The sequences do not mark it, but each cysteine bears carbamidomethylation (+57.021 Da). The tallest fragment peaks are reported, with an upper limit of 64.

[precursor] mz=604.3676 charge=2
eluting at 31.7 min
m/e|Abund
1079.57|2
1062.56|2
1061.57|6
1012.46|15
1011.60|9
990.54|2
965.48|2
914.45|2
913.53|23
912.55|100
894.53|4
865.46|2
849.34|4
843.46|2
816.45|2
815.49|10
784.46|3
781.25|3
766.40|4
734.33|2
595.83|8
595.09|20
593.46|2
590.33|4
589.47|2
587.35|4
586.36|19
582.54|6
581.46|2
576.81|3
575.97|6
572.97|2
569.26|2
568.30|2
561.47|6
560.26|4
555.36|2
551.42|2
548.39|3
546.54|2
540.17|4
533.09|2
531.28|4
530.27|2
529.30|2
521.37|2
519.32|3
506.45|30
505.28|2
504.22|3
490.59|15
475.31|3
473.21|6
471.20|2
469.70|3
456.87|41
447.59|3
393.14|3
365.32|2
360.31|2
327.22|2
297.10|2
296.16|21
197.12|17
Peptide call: PVVPPKPQFAK (prob. 99%)
Modified residues: none; Formula: C59H94N14O13; Calculated monoisotopic mass: 1206.7125 Da; Mass error: +6.8 ppm; Explained intensity: 63%; Bond coverage: 6 of 10; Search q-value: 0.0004; Neutral mass: 1206.721 Da
Fragment assignments:
912.55,y8
456.87,y8²⁺
506.45,y9²⁺
913.53,y8 13C
296.16,b3
595.09,precursor-H2O²⁺
197.12,b2
815.49,y7
1011.60,y9
1061.57,b10
590.33,y5
894.53,y8-H2O
393.14,b4
475.31,y4-H2O
816.45,y7 13C
990.54,b9
1062.56,b10 13C

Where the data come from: The sample: run type: standard; material: synthetic tryptic peptide pool. The peptide ions were fragmented by CID; the mass spectrometer was Orbitrap Fusion ETD. Low-resolution MS/MS; allow 0.5 m/z on fragment masses. No biological sample was used; the peptides were synthesised.